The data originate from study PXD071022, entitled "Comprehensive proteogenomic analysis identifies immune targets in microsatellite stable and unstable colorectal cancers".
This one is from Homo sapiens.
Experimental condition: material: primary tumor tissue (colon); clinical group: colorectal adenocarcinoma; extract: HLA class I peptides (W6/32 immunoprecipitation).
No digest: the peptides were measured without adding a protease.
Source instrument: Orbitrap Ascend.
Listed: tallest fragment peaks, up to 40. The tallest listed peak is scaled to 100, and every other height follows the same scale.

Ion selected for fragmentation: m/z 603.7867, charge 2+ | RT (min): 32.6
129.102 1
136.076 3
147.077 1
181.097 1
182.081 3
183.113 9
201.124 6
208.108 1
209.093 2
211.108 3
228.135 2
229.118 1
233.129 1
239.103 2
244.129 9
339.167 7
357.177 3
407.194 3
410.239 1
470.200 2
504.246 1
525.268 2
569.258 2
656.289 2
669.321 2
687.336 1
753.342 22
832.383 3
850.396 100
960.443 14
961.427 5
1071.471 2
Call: EVQPPSKDSGY (99%)
Chemical formula: C52H79N13O20; Precursor mass error: +2.0 ppm; Explained intensity: 88%; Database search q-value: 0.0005; Protein match: Desmoglein-3 (DSG3, P32926); Residues: 869-879; Organism: Homo sapiens; Observed mass: 1205.559 Da; Order not fixed by the main ion series: E1-V2, K7-S9
Labelled peaks:
182.081: y1 +Y
239.103: y2 +G
569.258: y5 +KDS
656.289: y6 +S
753.342: y7 +P
850.396: y8 +P
229.118: b2 +EV
357.177: b3 +Q
832.383: y8-H2O
960.443: y9-H2O
961.427: y9-NH3
211.108: b2-H2O
339.167: b3-H2O
504.246: b10-H2O²⁺
201.124: a2
228.135: internal VQ
244.129: internal KD
410.239: internal PPSK
525.268: internal PPSKD
136.076: Y immonium